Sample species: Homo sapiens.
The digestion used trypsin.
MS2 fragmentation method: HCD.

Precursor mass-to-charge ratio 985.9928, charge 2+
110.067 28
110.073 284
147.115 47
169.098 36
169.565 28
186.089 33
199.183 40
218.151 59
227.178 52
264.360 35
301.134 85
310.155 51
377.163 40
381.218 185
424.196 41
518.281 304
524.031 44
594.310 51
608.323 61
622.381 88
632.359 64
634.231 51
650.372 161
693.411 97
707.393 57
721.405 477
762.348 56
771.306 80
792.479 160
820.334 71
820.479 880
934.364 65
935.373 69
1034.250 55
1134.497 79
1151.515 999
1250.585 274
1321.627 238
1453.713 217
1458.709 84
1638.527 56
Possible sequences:
1) ILGQTHAVPYEEDHYAK - 0.99
Modified residues: none | Chemical formula: C89H131N23O28 | Error: +9.0 ppm | Explained intensity: 84% | Bonds covered: 9 of 16 | Protein's organism: Homo sapiens | Observed mass: 1969.971 Da | Stretches of unproven order: G3-H6, P9-E11, E12-D13
Fragment ions: [(1151.515, "y9"), (820.479, "b8"), (721.405, "b7"), (518.281, "y4"), (110.073, "immonium H"), (1250.585, "y10"), (1321.627, "y11"), (1453.713, "b13"), (381.218, "y3"), (650.372, "b6"), (792.479, "a8"), (693.411, "a7"), (301.134, "int(HY)"), (771.306, "int(PYEEDH)"), (1134.497, "y9-NH3"), (632.359, "b6-H2O"), (218.151, "y2"), (762.348, "y6"), (227.178, "b2"), (310.155, "int(THA)"), (147.115, "y1"), (424.196, "int(GQTH)"), (199.183, "a2"), (186.089, "int(GQ)")]